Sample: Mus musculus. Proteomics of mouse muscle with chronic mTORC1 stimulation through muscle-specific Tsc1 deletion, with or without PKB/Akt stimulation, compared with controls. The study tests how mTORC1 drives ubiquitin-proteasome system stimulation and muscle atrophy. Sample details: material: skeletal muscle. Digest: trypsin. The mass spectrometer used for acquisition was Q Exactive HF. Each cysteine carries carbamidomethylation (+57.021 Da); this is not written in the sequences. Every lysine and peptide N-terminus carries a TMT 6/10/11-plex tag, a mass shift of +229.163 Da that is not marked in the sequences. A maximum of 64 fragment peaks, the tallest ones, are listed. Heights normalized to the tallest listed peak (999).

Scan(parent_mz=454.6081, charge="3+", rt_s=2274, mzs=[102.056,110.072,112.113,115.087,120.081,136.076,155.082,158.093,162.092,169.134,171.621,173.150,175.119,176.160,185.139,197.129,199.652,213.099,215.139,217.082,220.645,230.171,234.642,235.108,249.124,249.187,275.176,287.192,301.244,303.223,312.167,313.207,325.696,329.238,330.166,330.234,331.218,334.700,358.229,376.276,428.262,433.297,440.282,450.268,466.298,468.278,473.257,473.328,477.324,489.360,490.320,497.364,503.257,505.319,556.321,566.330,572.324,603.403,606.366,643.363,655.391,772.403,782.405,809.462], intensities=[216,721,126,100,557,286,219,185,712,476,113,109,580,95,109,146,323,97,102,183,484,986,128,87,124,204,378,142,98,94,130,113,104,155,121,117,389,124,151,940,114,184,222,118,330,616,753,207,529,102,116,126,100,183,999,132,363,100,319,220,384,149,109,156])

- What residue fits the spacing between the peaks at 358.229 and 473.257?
  With a residue mass of 115.027, aspartate (D) matches the gap of 115.028.

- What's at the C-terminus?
  K, lysine.

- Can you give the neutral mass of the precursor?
  Evaluating 3 × (m/z − 1.00728) gives 1360.802 Da.

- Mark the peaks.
  immonium E at 102.06, whole tag at 230.17, y3-NH3++ at 287.19, a1 at 330.23, b1 at 358.23, y1 at 376.28, b2 at 473.26, y2 at 477.32, b3 at 572.32, b4 at 643.36, b5 at 772.40

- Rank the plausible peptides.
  {"QDVAEITK": "99%"}